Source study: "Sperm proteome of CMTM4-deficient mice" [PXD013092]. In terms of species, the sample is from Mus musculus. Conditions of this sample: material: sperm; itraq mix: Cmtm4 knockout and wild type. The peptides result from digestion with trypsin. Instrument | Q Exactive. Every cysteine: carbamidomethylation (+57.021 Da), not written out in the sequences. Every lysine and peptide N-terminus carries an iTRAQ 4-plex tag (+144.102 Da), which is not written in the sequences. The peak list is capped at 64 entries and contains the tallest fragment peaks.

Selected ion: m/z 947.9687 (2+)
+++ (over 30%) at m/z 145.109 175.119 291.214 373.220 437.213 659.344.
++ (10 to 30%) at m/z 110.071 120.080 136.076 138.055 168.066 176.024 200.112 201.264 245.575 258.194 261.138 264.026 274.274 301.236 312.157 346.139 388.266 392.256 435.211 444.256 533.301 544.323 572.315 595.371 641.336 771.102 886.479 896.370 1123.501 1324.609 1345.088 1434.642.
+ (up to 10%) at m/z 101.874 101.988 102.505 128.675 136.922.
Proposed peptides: {"LDAQSLNLSQEDFDR": 0.99}
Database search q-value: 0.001
Protein match: Rab5 GDP/GTP exchange factor (Rabgef1, Q9JM13)
Protein positions: 369-383
Taxon: Mus musculus
Neutral mass: 1893.923 Da
Stretches of unproven order: S9-D12, F13-D14
Fragment annotation:
mz,ion
120.080,imm(F)
145.109,whole tag
175.119,y1+
258.194,b1+
373.220,b2+
437.213,y3+
444.256,b3+
544.323,a4+
572.315,b4+
641.336,b5-H2O+
659.344,b5+
886.479,b7+
896.370,y7+
1123.501,y9+
1434.642,y12-NH3+